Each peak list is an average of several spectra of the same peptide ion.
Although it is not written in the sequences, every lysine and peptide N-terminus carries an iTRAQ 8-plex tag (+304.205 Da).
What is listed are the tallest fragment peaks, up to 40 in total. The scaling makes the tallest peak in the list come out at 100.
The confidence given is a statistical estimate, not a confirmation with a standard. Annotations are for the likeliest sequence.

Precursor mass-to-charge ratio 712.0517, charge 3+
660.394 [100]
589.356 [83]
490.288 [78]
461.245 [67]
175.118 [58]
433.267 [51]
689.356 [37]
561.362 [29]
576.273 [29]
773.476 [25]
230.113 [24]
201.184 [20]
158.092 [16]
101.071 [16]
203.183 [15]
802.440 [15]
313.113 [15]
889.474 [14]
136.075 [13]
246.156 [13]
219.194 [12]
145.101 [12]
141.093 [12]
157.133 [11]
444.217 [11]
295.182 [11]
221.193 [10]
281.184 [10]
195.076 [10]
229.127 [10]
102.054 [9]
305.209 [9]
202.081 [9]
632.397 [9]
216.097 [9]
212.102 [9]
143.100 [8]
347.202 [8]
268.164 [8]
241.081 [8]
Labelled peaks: b4 (660.39), b3 (589.36), b2 (490.29), y4 (461.25), y1 (175.12), b1 (433.27), y6 (689.36), a3 (561.36), y5 (576.27), b5 (773.48), TQ internal (230.11), y1-NH3 (158.09), imm Q (101.07), y7 (802.44), y8 (889.47), y2 (246.16), y4-NH3 (444.22), y2-NH3 (229.13), imm E (102.05), tag ion (305.21), NS internal (202.08), a4 (632.40), NT internal (216.10), TQ-H2O internal (212.10), y3 (347.20)
Likeliest peptide: QGVAITQENSLLDNTAR 99%
Modified residues: only the fixed ones | Intensity explained: 81% | Bond coverage: 13 of 16 | Order taken from the database: T6-N9

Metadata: The sample was obtained from Arabidopsis thaliana. Fragmentation was carried out by HCD.